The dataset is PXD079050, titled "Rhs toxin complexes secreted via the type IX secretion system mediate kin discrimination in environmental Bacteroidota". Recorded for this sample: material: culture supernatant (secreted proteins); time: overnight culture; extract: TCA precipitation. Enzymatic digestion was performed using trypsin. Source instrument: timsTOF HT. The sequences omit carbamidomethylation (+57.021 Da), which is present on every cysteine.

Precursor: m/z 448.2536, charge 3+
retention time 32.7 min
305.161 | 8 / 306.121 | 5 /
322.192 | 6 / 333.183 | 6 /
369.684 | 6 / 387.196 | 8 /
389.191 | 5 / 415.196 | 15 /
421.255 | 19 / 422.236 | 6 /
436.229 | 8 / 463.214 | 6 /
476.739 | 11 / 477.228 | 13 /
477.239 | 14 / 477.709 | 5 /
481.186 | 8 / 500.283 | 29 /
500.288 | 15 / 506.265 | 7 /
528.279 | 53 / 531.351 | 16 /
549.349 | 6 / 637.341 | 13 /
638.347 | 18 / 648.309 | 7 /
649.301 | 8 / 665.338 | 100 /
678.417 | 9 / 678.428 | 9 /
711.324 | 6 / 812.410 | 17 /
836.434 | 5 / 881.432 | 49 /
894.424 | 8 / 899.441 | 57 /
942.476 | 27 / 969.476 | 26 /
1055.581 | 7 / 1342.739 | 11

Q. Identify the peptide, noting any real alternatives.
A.
#1 EREIHFSAILK (0.95)

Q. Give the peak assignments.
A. 531.351 is y5, 678.417 is y6, 415.196 is b3, 528.279 is b4, 665.338 is b5, 812.410 is b6, 899.441 is b7, 648.309 is b5-NH3, 881.432 is b7-H2O, 476.739 is b8-H2O++, 477.228 is b8-NH3++, 387.196 is a3, 500.283 is a4, 637.341 is a5

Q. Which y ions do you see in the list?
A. y5 and y6.

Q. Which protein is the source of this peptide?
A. Uncharacterized protein (D1632_02915, A0A3M7LFV0), residues 232 to 242; the same sequence is also encoded elsewhere (other genes: 1).